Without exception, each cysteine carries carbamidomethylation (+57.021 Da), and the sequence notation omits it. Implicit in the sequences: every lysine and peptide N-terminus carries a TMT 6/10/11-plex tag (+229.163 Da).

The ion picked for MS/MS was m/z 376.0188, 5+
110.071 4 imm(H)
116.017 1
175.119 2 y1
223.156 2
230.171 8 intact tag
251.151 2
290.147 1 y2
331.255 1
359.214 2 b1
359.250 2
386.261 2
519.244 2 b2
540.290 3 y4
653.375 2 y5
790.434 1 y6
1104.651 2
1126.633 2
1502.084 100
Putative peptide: ECPKIHIHIDR
Chance of being right: 90%
Alternative assignments: none
Mods: only the fixed ones | Monoisotopic mass: 1875.0555 Da | Mass error: +1.1 ppm | Explained intensity: 18% | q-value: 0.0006 | Protein: 1-acyl-sn-glycerol-3-phosphate acyltransferase epsilon (AGPAT5, Q9NUQ2) | Residues: 254-264 | Organism: Homo sapiens

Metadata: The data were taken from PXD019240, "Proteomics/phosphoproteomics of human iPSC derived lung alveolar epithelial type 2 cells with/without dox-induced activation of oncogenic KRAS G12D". The sample was prepared from Homo sapiens. The sample: strain: iPSC line with NKX2-1 GFP and SFTPC tdTomato reporters; material: iPSC-derived alveolar epithelial type 2 cells; genotype: doxycycline-inducible KRAS G12D in AAVS1; extract: whole proteome; tmt mix: doxycycline vs vehicle. For digestion, trypsin was used. Instrument for these spectra: Q Exactive HF-X. Note that fragments of known charge are reported as if singly charged.